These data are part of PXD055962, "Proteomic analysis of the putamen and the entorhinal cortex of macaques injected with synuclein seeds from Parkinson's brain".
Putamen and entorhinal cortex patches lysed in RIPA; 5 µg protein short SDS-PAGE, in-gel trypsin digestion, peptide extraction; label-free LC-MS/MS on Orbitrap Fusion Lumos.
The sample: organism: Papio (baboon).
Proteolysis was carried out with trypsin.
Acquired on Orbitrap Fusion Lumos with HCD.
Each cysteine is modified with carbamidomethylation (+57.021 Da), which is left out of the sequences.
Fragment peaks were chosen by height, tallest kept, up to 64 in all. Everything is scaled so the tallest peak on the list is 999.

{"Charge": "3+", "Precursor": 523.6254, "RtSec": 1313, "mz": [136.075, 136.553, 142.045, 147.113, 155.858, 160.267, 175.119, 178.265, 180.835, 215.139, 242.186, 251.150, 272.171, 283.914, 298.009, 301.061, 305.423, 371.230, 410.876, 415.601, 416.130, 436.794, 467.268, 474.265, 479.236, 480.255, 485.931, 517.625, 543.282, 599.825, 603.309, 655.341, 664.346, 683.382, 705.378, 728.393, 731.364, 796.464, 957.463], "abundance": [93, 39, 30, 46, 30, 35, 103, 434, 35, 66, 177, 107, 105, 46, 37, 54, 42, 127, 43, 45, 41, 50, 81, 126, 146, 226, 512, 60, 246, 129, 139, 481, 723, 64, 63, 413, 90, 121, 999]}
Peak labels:
- 175.119: y_1
- 242.186: b_2
- 272.171: y_2
- 371.230: b_3
- 474.265: y_4
- 479.236: y_8++
- 485.931: y_12+++
- 517.625: precursor-H2O+++
- 543.282: y_9++
- 599.825: y_10++
- 603.309: y_5
- 655.341: y_11-H2O++
- 664.346: y_11++
- 728.393: y_12++
- 731.364: y_6
- 957.463: y_8
Best match: IKELKPEQETTPR
Chance of being right: 99%
Mods: none | Molecular formula: C68H117N19O23 | Calculated monoisotopic mass: 1567.8570 Da | Precursor error: -1.7 ppm | Matched intensity: 71% | Protein match: Erythrocyte membrane protein band 4.1 like 1 (EPB41L1, A0A2I3M5V1) | Residues: 479-491